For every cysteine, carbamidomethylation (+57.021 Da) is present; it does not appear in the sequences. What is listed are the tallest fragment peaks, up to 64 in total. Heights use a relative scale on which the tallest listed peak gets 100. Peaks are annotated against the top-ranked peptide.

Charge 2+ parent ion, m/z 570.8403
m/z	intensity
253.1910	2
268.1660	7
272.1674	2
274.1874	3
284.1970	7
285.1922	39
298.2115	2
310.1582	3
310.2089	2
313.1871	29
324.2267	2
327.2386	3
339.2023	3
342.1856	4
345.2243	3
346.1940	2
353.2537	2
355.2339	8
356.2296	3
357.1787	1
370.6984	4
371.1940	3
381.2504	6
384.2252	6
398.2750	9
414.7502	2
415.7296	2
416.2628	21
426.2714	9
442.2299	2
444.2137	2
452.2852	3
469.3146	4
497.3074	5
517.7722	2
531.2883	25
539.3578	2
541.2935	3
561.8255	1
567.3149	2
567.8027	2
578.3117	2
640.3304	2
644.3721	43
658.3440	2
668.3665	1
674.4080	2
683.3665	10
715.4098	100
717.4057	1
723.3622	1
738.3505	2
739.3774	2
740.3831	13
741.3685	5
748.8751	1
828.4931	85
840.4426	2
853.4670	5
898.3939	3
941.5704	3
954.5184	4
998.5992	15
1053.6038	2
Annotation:
y2	274.1874
y3	345.2243
y4	416.2628
y5	531.2883
y6	644.3721
y7	715.4098
y8	828.4931
y8^2	414.7502
y9	941.5704
y10	998.5992
b4	313.1871
b5	426.2714
b6	497.3074
a4	285.1922
a5	398.2750
a6	469.3146
internal GLL	284.1970
internal LLA	298.2115
internal AGLL	355.2339
internal DAAV	357.1787
internal ALDA	371.1940
Possible sequences:
#1 AAGLLALDAAVR, 99%
Calculated monoisotopic mass: 1139.6663 Da
Share of listed intensity explained: 77%
Bond coverage: 9 of 11
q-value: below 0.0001
Protein match: Beta-ketoacyl synthase-like N-terminal domain-containing protein (HNV28_16825, A0A7Y4IJF8)
Protein's organism: Myxococcus xanthus
Measured neutral mass: 1139.666 Da

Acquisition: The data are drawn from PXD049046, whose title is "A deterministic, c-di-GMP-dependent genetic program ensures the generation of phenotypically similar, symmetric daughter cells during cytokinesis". Species: Myxococcus xanthus. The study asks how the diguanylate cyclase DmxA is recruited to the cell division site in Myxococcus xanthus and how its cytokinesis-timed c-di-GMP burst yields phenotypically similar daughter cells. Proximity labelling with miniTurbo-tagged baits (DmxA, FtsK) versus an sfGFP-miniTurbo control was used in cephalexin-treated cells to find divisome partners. Sample conditions: material: cells; treatment: biotin 100 µM and cephalexin 35 µg/ml; time: 4 h; medium: 1% CTT liquid medium; extract: streptavidin enrichment of biotinylated proteins, on-bead tryptic digest. enzyme=trypsin. Fragmentation was carried out by HCD, with Orbitrap Exploris 480 as the instrument.